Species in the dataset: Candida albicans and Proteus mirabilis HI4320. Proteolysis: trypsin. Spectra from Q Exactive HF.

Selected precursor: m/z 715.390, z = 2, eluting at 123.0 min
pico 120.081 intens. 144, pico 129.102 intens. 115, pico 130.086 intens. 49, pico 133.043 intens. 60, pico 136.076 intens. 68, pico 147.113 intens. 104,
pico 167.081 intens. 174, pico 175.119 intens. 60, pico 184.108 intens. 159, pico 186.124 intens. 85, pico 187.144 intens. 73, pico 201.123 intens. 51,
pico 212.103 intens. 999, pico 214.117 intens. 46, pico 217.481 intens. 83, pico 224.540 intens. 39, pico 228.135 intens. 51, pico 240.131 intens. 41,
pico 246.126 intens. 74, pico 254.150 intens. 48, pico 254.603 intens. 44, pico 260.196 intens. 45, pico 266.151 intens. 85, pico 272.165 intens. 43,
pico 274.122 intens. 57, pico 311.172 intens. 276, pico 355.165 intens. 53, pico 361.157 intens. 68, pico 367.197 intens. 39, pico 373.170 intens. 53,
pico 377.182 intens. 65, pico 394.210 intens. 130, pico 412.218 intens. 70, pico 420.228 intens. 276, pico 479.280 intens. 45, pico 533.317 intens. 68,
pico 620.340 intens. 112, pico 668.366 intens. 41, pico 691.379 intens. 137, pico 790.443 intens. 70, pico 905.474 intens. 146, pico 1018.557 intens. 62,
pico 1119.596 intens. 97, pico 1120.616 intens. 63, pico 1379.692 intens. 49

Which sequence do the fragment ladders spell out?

The precursor at m/z 715.390 with charge 2+ has a neutral mass of 1428.765 Da.

y ladder, read from the C-terminal end, beginning with water plus a proton (19.018):
y1 147.113: +128.095 = K
y2 260.196: +113.083 = L/I
y3 420.228: +160.032 = C(+57.02)
y4 533.317: +113.089 = L/I
y5 620.340: +87.023 = S
y6 691.379: +71.039 = A
y7 790.443: +99.064 = V
y8 905.474: +115.031 = D
y9 1018.557: +113.083 = L/I
y10 1119.596: +101.039 = T
Delta (MH+ - last y): 310.18 = unidentified residues

Series: b; read from: N-terminus; start: a proton (1.007):
b2 212.103: +211.096 = a gap that fits N + P (order open)
b3 311.172: +99.069 = V
b4 412.218: +101.046 = T

From these steps alone: <211.096>VTLDVASLC(cam)LK. Each L may be isoleucine.

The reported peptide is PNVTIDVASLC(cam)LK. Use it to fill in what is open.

211.096 Da is PN, whose residues add up to 211.096.
Its calculated mass is 1428.765 Da, and the precursor gives 1428.765.

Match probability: 0.99
Peak identities:
129.102  y1-H2O
130.086  y1-NH3
133.043  imm C(cam)
147.113  y1
184.108  a2
186.124  internal NV-CO
201.123  internal VT
212.103  b2
214.117  internal NV
246.126  internal LC(cam)-CO
260.196  y2
274.122  internal LC(cam)
311.172  b3
373.170  internal DVAS
394.210  b4-H2O
412.218  b4
420.228  y3
533.317  y4
620.340  y5
691.379  y6
790.443  y7
905.474  y8
1018.557  y9
1119.596  y10